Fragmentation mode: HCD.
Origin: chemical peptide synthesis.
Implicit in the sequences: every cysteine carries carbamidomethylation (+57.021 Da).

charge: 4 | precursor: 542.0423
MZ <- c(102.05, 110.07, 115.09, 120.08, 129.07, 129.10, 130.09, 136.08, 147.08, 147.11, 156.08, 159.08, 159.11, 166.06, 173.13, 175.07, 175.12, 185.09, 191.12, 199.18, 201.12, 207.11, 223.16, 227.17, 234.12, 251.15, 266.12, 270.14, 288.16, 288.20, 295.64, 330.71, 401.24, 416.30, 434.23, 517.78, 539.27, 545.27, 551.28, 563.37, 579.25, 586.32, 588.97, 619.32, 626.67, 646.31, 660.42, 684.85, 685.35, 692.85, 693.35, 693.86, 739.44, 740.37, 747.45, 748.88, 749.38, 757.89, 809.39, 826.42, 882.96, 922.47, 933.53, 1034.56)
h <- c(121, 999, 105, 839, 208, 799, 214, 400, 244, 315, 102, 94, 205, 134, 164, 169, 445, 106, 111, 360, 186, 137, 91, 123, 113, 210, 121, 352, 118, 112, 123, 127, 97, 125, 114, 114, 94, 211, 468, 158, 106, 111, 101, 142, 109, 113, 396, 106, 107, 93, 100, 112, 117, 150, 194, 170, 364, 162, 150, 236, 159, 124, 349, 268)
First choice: SSLIIHQQSHTGESPFKLR
Chance of being right: 99%
Modified residues: none
Formula: C95H153N29O29
Precursor error: +0.6 ppm
Bond coverage: 15 of 18
Measured neutral mass: 2164.140 Da
Residues the ladder does not order: Q8-S9, G12-E13
Marked peaks:
y1 175.12
y2 288.20
y3 416.30
y4 563.37
y5 660.42
y5 2+ 330.71
y6 747.45
y8 933.53
y9 1034.56
y9 2+ 517.78
y10 2+ 586.32
y12 2+ 693.86
y13 2+ 757.89
y14 2+ 826.42
y14 3+ 551.28
y15 2+ 882.96
y15 3+ 588.97
y16 3+ 626.67
b2 175.07
b3 288.16
b4 401.24
y12-H2O 2+ 684.85
y12-NH3 2+ 685.35
y13-H2O 2+ 748.88
y13-NH3 2+ 749.38
b3-H2O 270.14
a2 147.08
int TG 159.08
int SL-CO 173.13
int SP 185.09
int LI-CO 199.18
int SL 201.12
int IH-CO 223.16
int LI 227.17
int IH 251.15
int HQ 266.12
immonium E 102.05
immonium H 110.07
immonium F 120.08